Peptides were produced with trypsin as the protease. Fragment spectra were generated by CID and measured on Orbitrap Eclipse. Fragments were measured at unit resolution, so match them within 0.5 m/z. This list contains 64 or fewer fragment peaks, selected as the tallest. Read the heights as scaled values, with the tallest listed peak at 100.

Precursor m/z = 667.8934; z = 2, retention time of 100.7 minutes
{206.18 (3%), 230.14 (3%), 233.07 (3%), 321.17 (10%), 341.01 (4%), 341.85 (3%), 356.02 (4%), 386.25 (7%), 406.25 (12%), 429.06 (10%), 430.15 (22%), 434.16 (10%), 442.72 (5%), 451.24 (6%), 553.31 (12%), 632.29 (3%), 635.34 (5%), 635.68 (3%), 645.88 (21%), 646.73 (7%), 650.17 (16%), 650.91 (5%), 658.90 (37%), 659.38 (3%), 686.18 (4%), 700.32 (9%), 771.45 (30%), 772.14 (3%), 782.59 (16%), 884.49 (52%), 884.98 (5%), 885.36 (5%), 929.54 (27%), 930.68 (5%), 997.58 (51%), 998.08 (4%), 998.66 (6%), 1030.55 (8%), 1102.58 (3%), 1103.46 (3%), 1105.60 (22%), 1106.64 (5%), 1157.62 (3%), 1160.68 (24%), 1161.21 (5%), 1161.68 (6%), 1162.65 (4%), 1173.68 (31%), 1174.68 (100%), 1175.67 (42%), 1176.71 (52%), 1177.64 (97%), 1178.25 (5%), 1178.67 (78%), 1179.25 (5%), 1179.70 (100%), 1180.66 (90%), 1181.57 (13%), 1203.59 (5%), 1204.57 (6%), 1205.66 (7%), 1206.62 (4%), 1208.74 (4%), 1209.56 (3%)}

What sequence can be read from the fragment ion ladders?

Precursor: m/z 667.8934; charge: 2+; neutral mass: 1333.772 Da.

Series: y; read from: C-terminus; start: water plus a proton (19.018):
y? 451.24: +432.22 = maybe K(+304.21)
y? 635.34: +184.10 = a gap that may be A + L/I, or P + S (this step gives no order)
y? 782.59: +147.25 = F
y? 929.54: +146.95 = F
From the end of the y ladder to the whole peptide (MH+): 405.24 = T with the terminal +304.21

Reading from the N-terminal end, the b series starts at a proton (1.007):
b1 406.25: +405.24 = T with the terminal +304.21
b2 553.31: +147.06 = F
b3 700.32: +147.01 = F
b4 771.45: +71.13 = A
b5 884.49: +113.04 = L/I
b6 997.58: +113.09 = L/I
b7 1160.68: +163.10 = Y
Gap from the last b ion to MH+ - H2O: 156.09 = R

The spectrum is assigned to (tmtpro)-TFFALLYR, calculated mass 1333.772 Da. The steps do not tell L from I, so the letters chosen there are not shown by the ladders.

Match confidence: near certain, 99%
Fragment assignments: 884.49 b5, 997.58 b6, 658.90 precursor-H2O++, 771.45 b4, 929.54 y7, 1160.68 b7, 782.59 y6, 553.31 b2, 406.25 b1, 434.16 y3-NH3, 321.17 y2-NH3, 700.32 b3, 451.24 y3, 930.68 y7 13C, 635.34 y5